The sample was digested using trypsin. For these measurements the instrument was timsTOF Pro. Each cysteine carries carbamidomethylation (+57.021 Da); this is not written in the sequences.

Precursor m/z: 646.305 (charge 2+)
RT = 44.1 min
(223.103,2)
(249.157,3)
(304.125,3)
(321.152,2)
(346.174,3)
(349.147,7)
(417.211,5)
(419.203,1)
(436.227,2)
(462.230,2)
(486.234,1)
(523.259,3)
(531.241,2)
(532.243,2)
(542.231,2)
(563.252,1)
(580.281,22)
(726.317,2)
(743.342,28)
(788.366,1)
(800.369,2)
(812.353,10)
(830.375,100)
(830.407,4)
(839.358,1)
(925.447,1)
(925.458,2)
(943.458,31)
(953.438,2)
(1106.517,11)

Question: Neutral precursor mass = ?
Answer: First m/z − 1.00728, then × 2: 1290.595 Da.

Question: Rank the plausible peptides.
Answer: ANYISYGSFNR
Chance of being right: 99%

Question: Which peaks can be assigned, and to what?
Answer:
mz,ion
321.152,a3
349.147,b3
419.203,y3-NH3
436.227,y3
462.230,b4
523.259,y4
532.243,b5-NH3
563.252,y5-NH3
580.281,y5
726.317,y6-NH3
743.342,y6
812.353,y7-H2O
830.375,y7
839.358,b8-NH3
925.447,y8-H2O
943.458,y8
1106.517,y9

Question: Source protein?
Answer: Complement component 5 (c5, A0A8C9XJE4, Sander lucioperca), residues 244 to 254.

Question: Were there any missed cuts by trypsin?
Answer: Zero.